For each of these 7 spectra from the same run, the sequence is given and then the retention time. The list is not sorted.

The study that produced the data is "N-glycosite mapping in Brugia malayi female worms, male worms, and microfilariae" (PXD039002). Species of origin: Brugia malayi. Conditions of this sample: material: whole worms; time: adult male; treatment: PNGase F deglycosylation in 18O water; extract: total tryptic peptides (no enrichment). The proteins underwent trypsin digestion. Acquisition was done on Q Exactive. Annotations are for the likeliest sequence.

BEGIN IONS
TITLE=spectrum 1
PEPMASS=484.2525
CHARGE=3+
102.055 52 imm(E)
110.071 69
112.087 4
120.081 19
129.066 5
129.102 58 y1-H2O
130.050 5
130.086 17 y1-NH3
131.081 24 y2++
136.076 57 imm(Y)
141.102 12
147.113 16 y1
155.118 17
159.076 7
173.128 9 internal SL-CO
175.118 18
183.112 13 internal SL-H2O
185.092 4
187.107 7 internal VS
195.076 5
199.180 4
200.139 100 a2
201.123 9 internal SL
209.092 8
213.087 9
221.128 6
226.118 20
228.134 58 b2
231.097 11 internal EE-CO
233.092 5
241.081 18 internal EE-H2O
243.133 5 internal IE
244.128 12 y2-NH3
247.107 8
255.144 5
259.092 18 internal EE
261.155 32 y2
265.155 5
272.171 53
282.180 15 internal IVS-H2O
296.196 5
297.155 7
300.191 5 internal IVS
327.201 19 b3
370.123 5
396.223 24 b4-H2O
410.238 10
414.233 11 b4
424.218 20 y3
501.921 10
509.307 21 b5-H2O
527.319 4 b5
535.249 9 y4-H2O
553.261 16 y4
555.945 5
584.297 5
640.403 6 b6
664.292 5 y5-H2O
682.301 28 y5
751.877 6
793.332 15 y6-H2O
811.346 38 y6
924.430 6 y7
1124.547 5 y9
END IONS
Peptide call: NIVSLIEEEYNK
Match confidence: 99%
Recorded at 155.5 min

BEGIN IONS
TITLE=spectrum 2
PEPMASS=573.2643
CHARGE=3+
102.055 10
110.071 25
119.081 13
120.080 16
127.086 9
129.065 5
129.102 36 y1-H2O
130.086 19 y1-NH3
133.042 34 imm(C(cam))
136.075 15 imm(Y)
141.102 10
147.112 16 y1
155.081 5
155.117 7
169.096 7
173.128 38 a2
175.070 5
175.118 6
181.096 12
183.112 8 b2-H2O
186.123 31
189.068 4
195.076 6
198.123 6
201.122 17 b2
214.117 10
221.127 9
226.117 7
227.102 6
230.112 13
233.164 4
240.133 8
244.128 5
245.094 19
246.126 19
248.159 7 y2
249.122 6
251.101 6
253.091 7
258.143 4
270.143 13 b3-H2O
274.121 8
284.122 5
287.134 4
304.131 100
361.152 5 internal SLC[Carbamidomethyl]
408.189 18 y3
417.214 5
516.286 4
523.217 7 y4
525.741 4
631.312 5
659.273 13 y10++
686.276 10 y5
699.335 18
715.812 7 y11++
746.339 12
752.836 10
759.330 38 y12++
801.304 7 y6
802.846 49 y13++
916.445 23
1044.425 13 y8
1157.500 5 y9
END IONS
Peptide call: LSSLC[Carbamidomethyl]IDKDYDC[Carbamidomethyl]TK
Match confidence: 99%
Recorded at 134.6 min

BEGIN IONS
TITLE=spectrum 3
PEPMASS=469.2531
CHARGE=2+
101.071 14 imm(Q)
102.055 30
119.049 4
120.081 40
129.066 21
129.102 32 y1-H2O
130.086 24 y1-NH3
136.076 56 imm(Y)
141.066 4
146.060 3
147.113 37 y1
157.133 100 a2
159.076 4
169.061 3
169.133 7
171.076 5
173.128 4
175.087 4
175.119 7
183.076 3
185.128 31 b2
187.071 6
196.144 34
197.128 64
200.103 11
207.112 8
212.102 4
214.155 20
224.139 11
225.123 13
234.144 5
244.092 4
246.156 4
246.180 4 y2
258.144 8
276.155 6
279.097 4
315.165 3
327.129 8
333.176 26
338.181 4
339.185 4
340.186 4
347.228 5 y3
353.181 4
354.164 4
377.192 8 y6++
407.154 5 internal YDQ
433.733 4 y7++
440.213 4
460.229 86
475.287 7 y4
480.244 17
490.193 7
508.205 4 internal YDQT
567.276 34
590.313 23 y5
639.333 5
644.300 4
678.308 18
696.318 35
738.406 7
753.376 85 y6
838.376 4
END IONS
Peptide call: ALYDQTVK
Match confidence: 99%
Likely also present: QIESFGEK, charge 2, m/z 469.24; its peaks: y2 276.155, y3 333.176, y4 480.244, y5 567.276, y6 696.318
Recorded at 109.6 min

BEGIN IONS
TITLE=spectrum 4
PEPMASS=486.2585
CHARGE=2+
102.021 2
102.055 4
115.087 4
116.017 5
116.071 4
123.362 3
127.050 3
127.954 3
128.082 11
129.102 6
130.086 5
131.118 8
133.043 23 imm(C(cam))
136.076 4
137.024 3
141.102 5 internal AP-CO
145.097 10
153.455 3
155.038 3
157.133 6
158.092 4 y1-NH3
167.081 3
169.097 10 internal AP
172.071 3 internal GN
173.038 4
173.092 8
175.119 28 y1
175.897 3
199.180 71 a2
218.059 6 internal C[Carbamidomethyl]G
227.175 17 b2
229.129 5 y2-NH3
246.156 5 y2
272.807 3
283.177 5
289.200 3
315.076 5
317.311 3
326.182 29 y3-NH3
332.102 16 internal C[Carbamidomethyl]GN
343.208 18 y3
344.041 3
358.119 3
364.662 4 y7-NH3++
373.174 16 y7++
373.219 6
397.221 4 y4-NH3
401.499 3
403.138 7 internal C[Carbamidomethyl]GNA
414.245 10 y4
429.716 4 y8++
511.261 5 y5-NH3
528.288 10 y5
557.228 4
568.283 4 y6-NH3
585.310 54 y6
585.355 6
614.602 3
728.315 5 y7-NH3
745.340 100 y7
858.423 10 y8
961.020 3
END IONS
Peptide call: LLC[Carbamidomethyl]GNAPAR
Match confidence: 99%
Recorded at 106.7 min

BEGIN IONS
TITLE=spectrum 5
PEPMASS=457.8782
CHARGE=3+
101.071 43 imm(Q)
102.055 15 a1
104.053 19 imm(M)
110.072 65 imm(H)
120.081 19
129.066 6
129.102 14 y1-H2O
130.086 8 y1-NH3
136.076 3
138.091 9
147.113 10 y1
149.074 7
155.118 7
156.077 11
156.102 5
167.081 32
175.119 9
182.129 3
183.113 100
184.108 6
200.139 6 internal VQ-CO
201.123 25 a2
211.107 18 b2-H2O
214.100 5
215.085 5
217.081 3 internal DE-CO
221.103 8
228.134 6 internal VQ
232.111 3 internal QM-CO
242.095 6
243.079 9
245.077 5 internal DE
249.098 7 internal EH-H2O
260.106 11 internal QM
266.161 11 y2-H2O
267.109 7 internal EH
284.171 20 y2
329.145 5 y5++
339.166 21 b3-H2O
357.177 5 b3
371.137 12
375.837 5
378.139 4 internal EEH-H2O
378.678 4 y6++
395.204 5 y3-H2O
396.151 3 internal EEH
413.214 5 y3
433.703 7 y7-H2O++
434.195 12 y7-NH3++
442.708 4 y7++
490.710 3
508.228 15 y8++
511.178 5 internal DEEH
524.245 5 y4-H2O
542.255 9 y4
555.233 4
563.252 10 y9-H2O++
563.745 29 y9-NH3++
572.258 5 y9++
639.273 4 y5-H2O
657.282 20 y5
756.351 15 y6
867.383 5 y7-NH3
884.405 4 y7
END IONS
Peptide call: EVQMQVDEEHK
Match confidence: 99%
Recorded at 121.2 min

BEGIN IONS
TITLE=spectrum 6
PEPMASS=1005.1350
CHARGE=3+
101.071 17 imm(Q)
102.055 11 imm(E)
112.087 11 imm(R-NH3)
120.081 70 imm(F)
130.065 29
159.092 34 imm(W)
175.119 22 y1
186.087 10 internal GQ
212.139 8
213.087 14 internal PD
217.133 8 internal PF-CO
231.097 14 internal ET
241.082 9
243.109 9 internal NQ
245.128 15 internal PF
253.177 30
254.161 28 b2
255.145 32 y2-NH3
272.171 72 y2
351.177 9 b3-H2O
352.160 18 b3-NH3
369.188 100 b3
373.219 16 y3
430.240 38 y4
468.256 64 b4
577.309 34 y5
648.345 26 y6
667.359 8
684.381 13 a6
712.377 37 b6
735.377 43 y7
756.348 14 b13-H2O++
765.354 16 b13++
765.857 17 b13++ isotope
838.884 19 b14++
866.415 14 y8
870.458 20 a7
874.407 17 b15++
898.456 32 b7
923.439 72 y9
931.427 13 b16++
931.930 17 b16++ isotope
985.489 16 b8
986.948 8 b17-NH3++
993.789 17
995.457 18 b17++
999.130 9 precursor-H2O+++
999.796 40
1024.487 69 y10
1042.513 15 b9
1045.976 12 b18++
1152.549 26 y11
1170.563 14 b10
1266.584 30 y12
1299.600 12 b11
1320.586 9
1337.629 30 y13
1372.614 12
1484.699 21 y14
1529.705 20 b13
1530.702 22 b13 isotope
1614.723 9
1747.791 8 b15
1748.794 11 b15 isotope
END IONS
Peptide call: RPDVPFWSGQETEFANQTGMSAFGTPR
Match confidence: 99%
Recorded at 158.8 min

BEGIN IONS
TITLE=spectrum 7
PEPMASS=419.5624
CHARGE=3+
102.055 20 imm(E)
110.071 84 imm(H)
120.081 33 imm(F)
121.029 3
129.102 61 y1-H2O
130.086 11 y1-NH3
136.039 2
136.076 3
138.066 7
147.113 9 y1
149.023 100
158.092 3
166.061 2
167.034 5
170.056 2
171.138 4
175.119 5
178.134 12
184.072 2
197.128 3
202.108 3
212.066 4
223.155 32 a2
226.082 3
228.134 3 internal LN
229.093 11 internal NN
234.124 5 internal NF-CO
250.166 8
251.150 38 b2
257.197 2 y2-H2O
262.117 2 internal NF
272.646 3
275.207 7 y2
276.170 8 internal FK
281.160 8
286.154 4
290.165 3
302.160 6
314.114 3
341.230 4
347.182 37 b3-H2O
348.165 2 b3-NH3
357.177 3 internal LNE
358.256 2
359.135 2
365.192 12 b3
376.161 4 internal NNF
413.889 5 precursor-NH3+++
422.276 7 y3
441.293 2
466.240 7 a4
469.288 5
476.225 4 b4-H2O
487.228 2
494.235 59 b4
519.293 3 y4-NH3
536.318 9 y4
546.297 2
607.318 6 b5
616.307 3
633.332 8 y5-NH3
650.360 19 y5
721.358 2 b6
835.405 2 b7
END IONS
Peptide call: HLNEINNFKK
Match confidence: 99%
Recorded at 146.6 min